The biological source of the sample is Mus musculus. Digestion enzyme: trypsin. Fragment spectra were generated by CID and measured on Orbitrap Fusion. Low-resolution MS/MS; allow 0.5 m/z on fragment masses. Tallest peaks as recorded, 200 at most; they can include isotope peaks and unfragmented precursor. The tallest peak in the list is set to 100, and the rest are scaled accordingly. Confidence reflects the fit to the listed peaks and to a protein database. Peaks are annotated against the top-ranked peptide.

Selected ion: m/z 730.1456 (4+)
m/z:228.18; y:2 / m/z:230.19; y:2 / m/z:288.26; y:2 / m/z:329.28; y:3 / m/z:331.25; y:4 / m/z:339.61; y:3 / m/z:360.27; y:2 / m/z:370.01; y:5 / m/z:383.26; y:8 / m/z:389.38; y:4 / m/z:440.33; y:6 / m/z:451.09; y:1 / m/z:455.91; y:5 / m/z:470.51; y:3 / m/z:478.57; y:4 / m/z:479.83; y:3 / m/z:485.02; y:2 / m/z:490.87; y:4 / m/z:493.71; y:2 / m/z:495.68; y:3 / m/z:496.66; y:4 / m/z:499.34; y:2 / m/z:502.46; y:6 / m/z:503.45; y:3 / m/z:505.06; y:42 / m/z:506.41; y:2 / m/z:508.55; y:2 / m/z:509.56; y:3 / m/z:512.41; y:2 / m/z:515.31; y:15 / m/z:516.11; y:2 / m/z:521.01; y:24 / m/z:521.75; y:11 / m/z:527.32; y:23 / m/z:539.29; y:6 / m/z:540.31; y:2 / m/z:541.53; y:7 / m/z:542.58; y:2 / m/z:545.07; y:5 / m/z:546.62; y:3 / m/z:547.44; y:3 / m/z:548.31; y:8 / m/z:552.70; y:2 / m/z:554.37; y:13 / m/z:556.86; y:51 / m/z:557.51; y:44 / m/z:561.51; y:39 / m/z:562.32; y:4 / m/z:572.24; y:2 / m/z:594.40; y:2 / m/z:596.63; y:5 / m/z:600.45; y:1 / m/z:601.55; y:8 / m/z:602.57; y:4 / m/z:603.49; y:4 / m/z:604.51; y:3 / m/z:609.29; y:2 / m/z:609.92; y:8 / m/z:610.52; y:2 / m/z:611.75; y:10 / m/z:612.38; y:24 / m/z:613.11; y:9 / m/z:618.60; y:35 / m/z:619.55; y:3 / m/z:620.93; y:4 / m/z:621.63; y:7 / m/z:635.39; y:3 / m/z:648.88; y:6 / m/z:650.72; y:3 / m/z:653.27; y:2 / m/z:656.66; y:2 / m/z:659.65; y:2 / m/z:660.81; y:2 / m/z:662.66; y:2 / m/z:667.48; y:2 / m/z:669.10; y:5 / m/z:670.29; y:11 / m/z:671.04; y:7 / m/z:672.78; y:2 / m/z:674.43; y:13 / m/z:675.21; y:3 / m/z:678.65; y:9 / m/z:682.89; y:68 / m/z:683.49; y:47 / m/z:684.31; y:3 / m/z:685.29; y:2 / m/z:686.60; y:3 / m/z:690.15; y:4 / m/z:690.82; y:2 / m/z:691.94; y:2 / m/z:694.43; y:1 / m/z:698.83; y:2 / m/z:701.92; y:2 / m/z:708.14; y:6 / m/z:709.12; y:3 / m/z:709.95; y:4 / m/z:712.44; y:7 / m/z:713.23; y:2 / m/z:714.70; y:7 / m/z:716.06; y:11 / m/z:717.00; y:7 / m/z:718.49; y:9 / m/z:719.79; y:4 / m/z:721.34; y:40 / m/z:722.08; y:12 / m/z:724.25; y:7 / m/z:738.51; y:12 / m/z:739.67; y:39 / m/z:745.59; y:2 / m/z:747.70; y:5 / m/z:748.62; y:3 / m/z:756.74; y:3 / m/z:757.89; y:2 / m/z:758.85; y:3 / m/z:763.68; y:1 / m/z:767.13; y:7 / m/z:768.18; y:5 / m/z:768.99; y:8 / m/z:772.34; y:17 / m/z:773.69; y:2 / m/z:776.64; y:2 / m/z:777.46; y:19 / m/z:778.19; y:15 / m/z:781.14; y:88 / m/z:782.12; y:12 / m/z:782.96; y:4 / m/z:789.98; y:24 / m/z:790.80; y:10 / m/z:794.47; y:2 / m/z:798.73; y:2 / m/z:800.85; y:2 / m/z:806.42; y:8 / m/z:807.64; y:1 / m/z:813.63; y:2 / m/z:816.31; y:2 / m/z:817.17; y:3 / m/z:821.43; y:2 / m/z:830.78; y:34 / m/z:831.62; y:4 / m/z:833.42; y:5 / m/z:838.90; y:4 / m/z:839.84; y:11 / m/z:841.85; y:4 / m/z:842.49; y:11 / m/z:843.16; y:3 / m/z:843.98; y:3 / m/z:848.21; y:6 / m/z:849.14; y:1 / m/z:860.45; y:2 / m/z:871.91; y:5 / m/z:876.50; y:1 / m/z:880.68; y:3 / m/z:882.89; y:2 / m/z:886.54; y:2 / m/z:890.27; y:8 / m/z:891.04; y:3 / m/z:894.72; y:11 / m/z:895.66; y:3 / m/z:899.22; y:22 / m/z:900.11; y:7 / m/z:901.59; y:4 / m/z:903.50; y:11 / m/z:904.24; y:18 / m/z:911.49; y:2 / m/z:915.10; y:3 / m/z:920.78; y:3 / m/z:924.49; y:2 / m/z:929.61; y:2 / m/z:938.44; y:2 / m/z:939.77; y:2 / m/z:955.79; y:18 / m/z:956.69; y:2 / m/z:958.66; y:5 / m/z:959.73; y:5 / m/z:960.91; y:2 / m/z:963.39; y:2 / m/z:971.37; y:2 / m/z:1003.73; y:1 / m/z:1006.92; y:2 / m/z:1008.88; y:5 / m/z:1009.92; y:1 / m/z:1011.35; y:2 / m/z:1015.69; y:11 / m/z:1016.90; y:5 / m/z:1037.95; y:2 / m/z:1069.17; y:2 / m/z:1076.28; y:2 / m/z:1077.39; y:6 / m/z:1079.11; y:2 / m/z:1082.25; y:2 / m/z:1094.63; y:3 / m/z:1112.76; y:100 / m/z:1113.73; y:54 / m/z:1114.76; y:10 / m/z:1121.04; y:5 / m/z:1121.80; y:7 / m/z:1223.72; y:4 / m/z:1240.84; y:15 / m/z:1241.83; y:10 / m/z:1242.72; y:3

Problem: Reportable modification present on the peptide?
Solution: Yes, the peptide carries a TMT 6/10/11-plex tag on the N-terminus.

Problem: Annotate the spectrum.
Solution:
331.25	b1
389.38	y3
502.46	y4
503.45	y4 isotope
505.06	b7++
556.86	y10++
561.51	b8++
601.55	y5
602.57	y5 isotope
618.60	b9++
670.29	y12++
682.89	b10++
718.49	y19+++
721.34	y13++
738.51	y6
739.67	b11++
777.46	y14++
781.14	b12-H2O++
789.98	b12++
806.42	b20+++
830.78	y22+++ or b13-H2O++
839.84	b13++
894.72	b14-H2O++
899.22	y16++
901.59	y7
903.50	b14++
955.79	y17++
958.66	y8
1015.69	y9
1112.76	y10
1113.73	y10 isotope
1240.84	y11
1241.83	y11 isotope

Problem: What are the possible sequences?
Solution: {"(tmt)-TPLHSNELNEITVQPGGYHVLTLR": 0.99}

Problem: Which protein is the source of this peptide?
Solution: Obscurin (Obscn, A2AAJ9), residues 3475 to 3498.

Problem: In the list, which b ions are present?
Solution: b1, b7, b8, b9, b10, b11, b12, b13, b14 and b20.

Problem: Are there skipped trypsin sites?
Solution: It has none.

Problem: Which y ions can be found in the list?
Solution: y3, y4, y5, y6, y7, y8, y9, y10, y11, y12, y13, y14, y16, y17 and y19.